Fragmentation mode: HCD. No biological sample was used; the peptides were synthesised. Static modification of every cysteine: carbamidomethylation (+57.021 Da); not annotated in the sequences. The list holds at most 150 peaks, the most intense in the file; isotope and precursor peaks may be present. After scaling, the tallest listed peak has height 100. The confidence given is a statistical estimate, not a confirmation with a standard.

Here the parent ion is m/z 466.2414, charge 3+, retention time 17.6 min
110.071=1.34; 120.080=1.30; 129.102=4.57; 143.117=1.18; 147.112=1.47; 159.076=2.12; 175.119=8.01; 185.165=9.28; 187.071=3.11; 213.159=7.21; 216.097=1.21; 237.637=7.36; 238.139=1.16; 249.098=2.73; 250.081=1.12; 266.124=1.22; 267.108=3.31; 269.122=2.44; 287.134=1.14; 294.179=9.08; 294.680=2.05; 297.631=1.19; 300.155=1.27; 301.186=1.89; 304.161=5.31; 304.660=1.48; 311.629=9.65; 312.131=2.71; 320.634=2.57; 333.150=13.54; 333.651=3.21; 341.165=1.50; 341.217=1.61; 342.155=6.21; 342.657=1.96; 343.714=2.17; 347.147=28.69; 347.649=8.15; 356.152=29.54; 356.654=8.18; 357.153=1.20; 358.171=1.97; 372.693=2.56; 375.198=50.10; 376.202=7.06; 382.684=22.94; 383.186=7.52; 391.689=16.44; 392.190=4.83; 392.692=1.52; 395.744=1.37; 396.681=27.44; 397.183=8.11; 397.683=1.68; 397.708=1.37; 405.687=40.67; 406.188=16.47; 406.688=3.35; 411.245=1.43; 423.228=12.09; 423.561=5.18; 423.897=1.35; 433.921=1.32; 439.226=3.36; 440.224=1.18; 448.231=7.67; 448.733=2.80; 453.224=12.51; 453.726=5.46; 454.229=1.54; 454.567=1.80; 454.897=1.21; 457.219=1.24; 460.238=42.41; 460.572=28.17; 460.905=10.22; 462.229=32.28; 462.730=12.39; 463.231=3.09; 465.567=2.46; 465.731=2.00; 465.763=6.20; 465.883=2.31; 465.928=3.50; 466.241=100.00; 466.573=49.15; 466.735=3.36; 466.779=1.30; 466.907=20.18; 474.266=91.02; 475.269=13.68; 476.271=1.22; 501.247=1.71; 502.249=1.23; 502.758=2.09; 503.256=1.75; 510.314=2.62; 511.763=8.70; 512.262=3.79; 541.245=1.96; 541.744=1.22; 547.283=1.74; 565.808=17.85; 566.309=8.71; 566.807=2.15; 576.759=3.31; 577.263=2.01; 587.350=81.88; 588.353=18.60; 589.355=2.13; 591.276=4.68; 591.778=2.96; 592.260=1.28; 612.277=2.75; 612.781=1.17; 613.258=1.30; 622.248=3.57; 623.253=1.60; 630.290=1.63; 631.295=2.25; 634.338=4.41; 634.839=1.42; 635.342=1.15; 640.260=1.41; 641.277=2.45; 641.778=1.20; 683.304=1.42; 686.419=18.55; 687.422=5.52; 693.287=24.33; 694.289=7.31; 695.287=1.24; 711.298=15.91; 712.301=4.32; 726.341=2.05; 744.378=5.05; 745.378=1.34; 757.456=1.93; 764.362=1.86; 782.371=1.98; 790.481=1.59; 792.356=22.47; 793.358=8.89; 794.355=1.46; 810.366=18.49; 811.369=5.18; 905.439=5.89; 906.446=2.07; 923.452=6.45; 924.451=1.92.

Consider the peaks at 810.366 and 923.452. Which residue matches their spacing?
For a gap of 113.086, the match is leucine or isoleucine (L/I), with residue mass 113.084.

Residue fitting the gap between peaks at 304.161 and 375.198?
The gap comes to 71.037. The residue that fits is alanine (A), residue mass 71.037.

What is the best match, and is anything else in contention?
EHRCGAVLVAER [high, 99%]

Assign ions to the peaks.
y1+	175.119
y2+	304.161
y3+	375.198
y4+	474.266
y4++	237.637
y5+	587.350
y5++	294.179
y6+	686.419
y6++	343.714
y7+	757.456
y10++	565.808
y11++	634.338
y11+++	423.228
b2+	267.108
b5+	640.260
b5++	320.634
b6+	711.298
b6++	356.152
b7+	810.366
b7++	405.687
b8+	923.452
b8++	462.229
b9++	511.763
b10++	547.283
y2-NH3+	287.134
y3-NH3+	358.171
b2-H2O+	249.098
b5-H2O+	622.248
b5-H2O++	311.629
b6-H2O+	693.287
b6-H2O++	347.147
b7-H2O+	792.356
b7-H2O++	396.681
b8-H2O+	905.439
b8-H2O++	453.224
b9-H2O++	502.758
a6+	683.304
a7+	782.371
precursor-H2O+++	460.238
precursor+++	466.241
internal VL-CO	185.165
internal VL	213.159
internal VAE	300.155
internal GAVL	341.217
immonium H	110.071
y4++ isotope	238.139
y5++ isotope	294.680
b5-H2O++ isotope	312.131
b6-H2O++ isotope	347.649
b6++ isotope	356.654
b6++ 2nd isotope	357.153
y3+ isotope	376.202
b7-H2O++ isotope	397.183
b7-H2O++ 2nd isotope	397.683
b7++ isotope	406.188
b7++ 2nd isotope	406.688
y11+++ isotope	423.561
y11+++ 2nd isotope	423.897
b8-H2O++ isotope	453.726
b8-H2O++ 2nd isotope	454.229
precursor-H2O+++ isotope	460.572
precursor-H2O+++ 2nd isotope	460.905
b8++ isotope	462.730
b8++ 2nd isotope	463.231
precursor+++ isotope	466.573
precursor+++ 2nd isotope	466.907
y4+ isotope	475.269
y4+ 2nd isotope	476.271
b9-H2O++ isotope	503.256
b9++ isotope	512.262
y10++ isotope	566.309
y10++ 2nd isotope	566.807
y5+ isotope	588.353
y5+ 2nd isotope	589.355
b5-H2O+ isotope	623.253
y11++ isotope	634.839
y11++ 2nd isotope	635.342
y6+ isotope	687.422
b6-H2O+ isotope	694.289
b6-H2O+ 2nd isotope	695.287
b6+ isotope	712.301
b7-H2O+ isotope	793.358
b7-H2O+ 2nd isotope	794.355
b7+ isotope	811.369
b8-H2O+ isotope	906.446
b8+ isotope	924.451